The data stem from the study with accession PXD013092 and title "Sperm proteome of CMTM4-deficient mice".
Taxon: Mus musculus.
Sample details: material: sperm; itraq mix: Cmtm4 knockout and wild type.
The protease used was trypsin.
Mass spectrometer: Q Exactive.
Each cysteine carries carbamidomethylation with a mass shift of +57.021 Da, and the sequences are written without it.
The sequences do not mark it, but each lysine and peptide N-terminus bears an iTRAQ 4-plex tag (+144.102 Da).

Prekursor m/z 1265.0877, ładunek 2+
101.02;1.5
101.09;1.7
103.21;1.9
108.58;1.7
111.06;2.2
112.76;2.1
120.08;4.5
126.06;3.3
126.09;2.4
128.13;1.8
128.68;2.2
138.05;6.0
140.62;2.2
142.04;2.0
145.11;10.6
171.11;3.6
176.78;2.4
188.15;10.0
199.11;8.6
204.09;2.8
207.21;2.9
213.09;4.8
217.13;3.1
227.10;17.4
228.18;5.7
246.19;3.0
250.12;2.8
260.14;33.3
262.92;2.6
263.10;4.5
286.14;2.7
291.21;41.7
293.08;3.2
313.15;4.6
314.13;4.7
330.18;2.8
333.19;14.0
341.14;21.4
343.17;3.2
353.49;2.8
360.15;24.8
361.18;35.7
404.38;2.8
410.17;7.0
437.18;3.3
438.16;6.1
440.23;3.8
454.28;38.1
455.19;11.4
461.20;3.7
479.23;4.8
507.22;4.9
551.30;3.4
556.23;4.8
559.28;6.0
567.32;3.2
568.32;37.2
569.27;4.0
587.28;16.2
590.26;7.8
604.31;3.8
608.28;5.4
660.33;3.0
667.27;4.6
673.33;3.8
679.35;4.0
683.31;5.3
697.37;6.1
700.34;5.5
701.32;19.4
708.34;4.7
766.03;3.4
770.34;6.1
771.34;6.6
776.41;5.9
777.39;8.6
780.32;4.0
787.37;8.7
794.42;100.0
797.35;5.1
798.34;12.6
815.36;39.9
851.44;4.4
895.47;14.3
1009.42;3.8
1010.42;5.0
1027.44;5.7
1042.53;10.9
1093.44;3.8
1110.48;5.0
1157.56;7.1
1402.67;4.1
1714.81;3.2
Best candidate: DTPENNPDTPFDFTPENYK
Posterior probability: 0.99
Other candidates: nothing close
Modifications: only the fixed ones; Formula: C107[13C]6H161N25[15N]2O39; Theoretical neutral mass: 2528.1587 Da; Precursor mass error: +0.8 ppm; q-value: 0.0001; Measured neutral mass: 2528.161 Da; Order not fixed by the main ion series: P3-E4, P7-D8, T9-F11
Interpreted peaks: 291.21 -> y1+ +K | 454.28 -> y2+ +Y | 568.32 -> y3+ +N | 697.37 -> y4+ +E | 794.42 -> y5+ +P | 895.47 -> y6+ +T | 1042.53 -> y7+ +F | 1157.56 -> y8+ +D | 1714.81 -> y13+ | 260.14 -> b1+ +D | 361.18 -> b2+ +T | 587.28 -> b4+ +PE | 701.32 -> b5+ +N | 815.36 -> b6+ +N | 1027.44 -> b8+ +PD | 551.30 -> y3-NH3+ | 679.35 -> y4-H2O+ | 776.41 -> y5-H2O+ | 777.39 -> y5-NH3+ | 343.17 -> b2-H2O+ | 440.23 -> b3-H2O+ | 569.27 -> b4-H2O+ | 683.31 -> b5-H2O+ | 797.35 -> b6-H2O+ | 798.34 -> b6-NH3+ | 1010.42 -> b8-NH3+ | 1110.48 -> b9-H2O+ | 333.19 -> a2+ | 559.28 -> a4+ | 787.37 -> a6+ | 171.11 -> int. TP-CO | 199.11 -> int. TP | 213.09 -> int. PD | 227.10 -> int. PE | 263.10 -> int. FD | 314.13 -> int. PDT | 341.14 -> int. PEN | 360.15 -> int. PFD | 455.19 -> int. PENN | 461.20 -> int. DTPF | 507.22 -> int. PFDF | 608.28 -> int. PFDFT | 667.27 -> int. PENNPD | 120.08 -> imm F | 145.11 -> tag ion